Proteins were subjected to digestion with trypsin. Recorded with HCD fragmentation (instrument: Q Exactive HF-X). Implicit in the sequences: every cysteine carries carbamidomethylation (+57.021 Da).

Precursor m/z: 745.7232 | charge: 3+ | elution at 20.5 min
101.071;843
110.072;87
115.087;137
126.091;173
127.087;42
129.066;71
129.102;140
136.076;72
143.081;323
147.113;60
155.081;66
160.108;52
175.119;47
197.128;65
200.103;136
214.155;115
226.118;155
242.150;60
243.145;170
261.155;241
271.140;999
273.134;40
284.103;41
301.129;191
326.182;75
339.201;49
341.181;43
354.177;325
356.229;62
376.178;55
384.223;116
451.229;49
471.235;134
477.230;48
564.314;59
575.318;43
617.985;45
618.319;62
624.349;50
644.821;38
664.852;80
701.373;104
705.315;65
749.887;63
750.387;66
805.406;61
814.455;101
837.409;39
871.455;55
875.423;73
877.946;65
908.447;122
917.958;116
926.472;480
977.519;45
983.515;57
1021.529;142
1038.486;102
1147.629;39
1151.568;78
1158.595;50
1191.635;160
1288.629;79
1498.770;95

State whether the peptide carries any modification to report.
Yes, it is modified: acetylation on K14.

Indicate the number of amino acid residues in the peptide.
Number of residues: 20.

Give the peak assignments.
y1 +K 147.113
y2 +N 261.155
y3 +D 376.178
y4 +T 477.230
y6 +NN 705.315
y7 +K[Acetyl] 875.423
y8 +Y 1038.486
y9 +L 1151.568
y10 +H 1288.629
y10^2 644.821
y12 +PI 1498.770
y12^2 749.887
y15^2 +GAQ 877.946
y16^2 +P 926.472
b2 +AA 143.081
b3 +Q 271.140
b4 +L 384.223
y1-H2O 129.102
y13-NH3^2 805.406
y16-NH3^2 917.958
b16-NH3^2 871.455
a2 115.087
a3 243.145
a4 356.229
int. PG-CO 127.087
int. GA 129.066
int. PG 155.081
int. AQ 200.103
int. QL-CO 214.155
int. QP 226.118
int. QL 242.150
int. QLP 339.201
int. PGAQ 354.177
int. PGAQP 451.229
int. PGAQPI 564.314
int. PIHLY 624.349
Imm-Q 101.071
Imm-H 110.072
Imm-K(ac)-NH3 126.091
Imm-Y 136.076
y12^2+i 750.387

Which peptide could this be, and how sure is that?
AAQLPGAQPIHLYK[Acetyl]NNTDNK (prob. 99%)

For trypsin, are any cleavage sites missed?
No, none.